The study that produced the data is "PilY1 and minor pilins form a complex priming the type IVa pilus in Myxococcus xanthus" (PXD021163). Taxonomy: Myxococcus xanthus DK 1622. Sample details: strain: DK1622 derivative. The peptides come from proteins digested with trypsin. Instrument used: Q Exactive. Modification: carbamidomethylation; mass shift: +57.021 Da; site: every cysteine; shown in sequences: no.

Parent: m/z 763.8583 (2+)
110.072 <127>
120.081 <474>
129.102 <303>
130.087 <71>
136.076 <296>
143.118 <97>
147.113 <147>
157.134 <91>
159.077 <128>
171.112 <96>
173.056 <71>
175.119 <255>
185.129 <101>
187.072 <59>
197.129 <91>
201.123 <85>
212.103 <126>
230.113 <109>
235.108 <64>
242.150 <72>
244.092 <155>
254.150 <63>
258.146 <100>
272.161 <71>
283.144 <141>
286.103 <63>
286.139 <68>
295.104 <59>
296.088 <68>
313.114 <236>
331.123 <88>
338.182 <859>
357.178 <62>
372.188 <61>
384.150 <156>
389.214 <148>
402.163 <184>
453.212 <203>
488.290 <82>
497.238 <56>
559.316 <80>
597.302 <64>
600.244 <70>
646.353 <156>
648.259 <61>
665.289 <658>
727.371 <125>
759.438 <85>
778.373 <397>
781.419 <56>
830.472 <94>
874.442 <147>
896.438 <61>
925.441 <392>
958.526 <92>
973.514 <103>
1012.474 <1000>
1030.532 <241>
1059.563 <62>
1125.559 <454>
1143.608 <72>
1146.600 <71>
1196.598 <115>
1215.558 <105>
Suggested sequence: GDASALSFLPDDYR, probability 99%
Formula: C67H99N17O24 | Theoretical neutral mass: 1525.7049 Da | Matched intensity: 66% | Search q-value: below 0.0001 | Protein match: Putative cysteine ligase BshC (bshC, Q1CZ49) | Protein positions: 28-41 | Protein's organism: Myxococcus xanthus | Precursor neutral mass: 1525.702 Da | Residues the ladder does not order: G1-D2, P10-D11
Matched peaks:
120.081  Imm-F
136.076  Imm-Y
157.134  internal AL-CO
159.077  internal AS
173.056  b2
175.119  y1
185.129  internal AL
187.072  internal DA
201.123  internal LS
212.103  internal ASA-H2O
230.113  internal ASA
235.108  internal SF
244.092  b3
254.150  internal SAL-H2O
272.161  internal SAL
313.114  b4-H2O
331.123  b4
338.182  y2
384.150  b5-H2O
402.163  b5
453.212  y3
497.238  b6-H2O
648.259  y5-NH3
665.289  y5
778.373  y6
925.441  y7
1012.474  y8
1125.559  y9
1196.598  y10